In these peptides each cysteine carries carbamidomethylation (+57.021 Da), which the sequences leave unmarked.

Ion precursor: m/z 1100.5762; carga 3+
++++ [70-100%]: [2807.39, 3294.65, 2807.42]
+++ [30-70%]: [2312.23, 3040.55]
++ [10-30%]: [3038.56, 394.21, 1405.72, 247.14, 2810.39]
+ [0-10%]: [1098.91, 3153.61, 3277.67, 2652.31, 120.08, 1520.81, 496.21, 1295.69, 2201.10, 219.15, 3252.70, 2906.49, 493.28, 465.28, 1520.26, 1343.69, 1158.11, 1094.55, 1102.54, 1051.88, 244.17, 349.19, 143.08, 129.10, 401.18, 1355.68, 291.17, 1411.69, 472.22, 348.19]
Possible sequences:
1) FVFVPGPEDPGFGSILPRPPLAESITQEFR	about even
Fragment matches: 120.08 is immonium F; 219.15 is a2; 247.14 is b2; 394.21 is b3; 465.28 is a4; 493.28 is b4; 2312.23 is y21; 2807.42 is y26; 2906.49 is y27

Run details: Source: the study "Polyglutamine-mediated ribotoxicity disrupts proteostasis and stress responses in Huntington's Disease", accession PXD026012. The study covers Homo sapiens and Mus musculus. Cleavage enzyme: trypsin. Fragment m/z values are singly charged equivalents where a charge could be assigned, and as recorded otherwise.